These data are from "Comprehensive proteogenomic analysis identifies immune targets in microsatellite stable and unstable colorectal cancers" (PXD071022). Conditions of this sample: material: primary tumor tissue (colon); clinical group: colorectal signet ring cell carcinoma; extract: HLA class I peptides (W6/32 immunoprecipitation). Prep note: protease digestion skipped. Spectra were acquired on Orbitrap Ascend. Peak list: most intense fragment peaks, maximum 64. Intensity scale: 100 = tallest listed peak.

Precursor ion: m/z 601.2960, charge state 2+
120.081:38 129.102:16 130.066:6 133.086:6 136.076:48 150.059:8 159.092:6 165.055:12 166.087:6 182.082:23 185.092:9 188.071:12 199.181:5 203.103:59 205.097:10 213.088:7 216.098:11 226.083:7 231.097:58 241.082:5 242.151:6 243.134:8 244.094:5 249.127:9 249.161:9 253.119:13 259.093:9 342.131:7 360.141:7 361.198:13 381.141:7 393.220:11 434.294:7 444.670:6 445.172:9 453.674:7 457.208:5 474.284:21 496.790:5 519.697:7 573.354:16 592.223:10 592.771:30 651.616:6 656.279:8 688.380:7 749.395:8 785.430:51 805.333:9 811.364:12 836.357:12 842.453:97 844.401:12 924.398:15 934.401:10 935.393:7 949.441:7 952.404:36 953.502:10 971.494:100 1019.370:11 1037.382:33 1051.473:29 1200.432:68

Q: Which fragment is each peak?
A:
  205.097 y1
  361.198 y2
  474.284 y3
  573.354 y4
  688.380 y5
  785.430 y6
  393.220 y6^2+
  842.453 y7
  971.494 y8
  231.097 b2
  360.141 b3
  213.088 b2-H2O
  342.131 b3-H2O
  203.103 a2
  241.082 internal EE-H2O
  259.093 internal EE
  159.092 imm. W

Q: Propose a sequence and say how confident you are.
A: TEEGPDVLRW
Confidence: confident